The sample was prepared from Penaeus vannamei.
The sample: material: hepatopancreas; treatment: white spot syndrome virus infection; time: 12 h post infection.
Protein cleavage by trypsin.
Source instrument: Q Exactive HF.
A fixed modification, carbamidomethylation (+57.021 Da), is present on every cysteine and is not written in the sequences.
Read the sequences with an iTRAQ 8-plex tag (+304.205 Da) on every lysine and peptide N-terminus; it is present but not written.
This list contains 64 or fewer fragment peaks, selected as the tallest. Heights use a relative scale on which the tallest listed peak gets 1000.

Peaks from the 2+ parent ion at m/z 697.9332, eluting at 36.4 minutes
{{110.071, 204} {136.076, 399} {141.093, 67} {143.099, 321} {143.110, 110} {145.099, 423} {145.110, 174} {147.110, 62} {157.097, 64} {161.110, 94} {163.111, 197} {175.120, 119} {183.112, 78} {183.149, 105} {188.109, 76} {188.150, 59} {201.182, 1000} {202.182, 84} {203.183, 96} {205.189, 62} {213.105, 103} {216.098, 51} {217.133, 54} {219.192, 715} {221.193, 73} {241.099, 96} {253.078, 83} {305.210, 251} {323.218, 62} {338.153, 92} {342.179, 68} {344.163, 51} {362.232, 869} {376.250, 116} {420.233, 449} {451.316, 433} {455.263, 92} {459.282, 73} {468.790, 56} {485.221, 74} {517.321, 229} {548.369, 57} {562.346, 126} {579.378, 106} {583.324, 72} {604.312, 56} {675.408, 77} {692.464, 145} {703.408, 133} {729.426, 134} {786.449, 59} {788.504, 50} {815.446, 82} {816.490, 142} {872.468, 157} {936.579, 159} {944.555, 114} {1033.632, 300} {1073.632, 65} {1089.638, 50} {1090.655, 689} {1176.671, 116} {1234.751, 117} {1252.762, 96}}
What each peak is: 305.21 -> intact tag, 342.18 -> int(PPF), 362.23 -> b1, 451.32 -> y1, 455.26 -> int(PPFL), 459.28 -> b2, 468.79 -> y5^2, 517.32 -> y6^2, 562.35 -> y2-NH3, 579.38 -> y2, 583.32 -> int(PPFLQ), 675.41 -> a4, 692.46 -> y3, 703.41 -> b4, 816.49 -> b5, 936.58 -> y5, 944.56 -> b6, 1033.63 -> y6
Candidate: GPPFLQK
Confidence: fairly confident
Chemical formula: C52[13C]14H107N15[15N]2O15
Theoretical neutral mass: 1393.8543 Da
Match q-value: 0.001
Protein match: Putative tumor suppressor candidate 3 (C7M84_005782, A0A3R7P552)
Position in protein: 233-239
Precursor neutral mass: 1393.852 Da
Residues whose order the peaks leave open: P3-F4